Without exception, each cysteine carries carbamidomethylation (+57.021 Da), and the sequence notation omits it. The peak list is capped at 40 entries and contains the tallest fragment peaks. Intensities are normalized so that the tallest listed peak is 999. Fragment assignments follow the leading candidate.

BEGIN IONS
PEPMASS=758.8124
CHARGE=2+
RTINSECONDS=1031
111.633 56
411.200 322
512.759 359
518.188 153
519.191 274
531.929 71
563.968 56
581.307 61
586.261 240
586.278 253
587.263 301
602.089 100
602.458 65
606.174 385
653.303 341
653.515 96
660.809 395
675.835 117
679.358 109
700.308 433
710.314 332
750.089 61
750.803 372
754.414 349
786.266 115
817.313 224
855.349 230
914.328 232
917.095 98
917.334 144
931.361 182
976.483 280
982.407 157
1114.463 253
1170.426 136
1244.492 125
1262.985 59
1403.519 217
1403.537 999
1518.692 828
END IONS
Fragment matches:
m/z 586.261: y4
m/z 700.308: y5 +N
m/z 1114.463: y9
m/z 1403.537: y11 +CE
m/z 518.188: b4
m/z 817.313: b7 +QNG
m/z 931.361: b8 +N
m/z 982.407: y8-NH3
m/z 914.328: b8-NH3
Suggested sequence: LCEDQNGNPY[+79.9663]VK (prob. 90%)
Backbone bonds with an ion: 5 of 11; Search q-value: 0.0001; Order not shown by the fragments: C2-E3, Q5-G7, P9-K12

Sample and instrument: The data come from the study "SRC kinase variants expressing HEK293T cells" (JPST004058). The sample under study is from Homo sapiens. Sample details: strain: HEK293T; material: cell lysate; extract: TiO2 phosphopeptide enrichment. Protein digestion was performed with trypsin.